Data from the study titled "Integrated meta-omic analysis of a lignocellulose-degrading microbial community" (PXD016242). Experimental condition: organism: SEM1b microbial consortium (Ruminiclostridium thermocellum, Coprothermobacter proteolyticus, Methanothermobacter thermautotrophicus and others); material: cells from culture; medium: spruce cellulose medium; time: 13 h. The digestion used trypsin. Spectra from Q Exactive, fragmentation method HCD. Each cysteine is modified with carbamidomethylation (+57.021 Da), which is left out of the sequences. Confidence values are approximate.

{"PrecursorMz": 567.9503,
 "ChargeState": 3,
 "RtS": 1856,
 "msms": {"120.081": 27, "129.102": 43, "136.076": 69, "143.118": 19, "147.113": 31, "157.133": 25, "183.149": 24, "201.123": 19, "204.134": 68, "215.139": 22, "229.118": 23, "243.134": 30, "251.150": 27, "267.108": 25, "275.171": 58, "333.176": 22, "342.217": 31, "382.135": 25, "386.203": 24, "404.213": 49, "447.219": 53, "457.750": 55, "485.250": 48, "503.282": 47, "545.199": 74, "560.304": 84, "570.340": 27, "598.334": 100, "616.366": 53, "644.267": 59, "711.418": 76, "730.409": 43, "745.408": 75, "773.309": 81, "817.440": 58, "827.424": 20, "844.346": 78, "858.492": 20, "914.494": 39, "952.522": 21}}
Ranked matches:
- HEDYVEAIELVEAGK (prob. 99%)
Formula: C75H116N18O27; Bonds covered: 13 of 14; Protein match: Alcohol dehydrogenase GroES domain protein (Cthe_0388, A3DCE7); Location: 288-302; Protein's organism: Acetivibrio thermocellus
Peak assignments: y1 (147.113) | y2 (204.134) | y3 (275.171) | y4 (404.213) | y5 (503.282) | y6 (616.366) | y7 (745.408) | y8 (858.492) | b2 (267.108) | b3 (382.135) | b4 (545.199) | b5 (644.267) | b6 (773.309) | b7 (844.346) | y1-H2O (129.102) | y4-H2O (386.203) | int(VE-CO) (201.123) | int(IE-CO) (215.139) | int(VE) (229.118) | int(IE) (243.134) | immonium Y (136.076)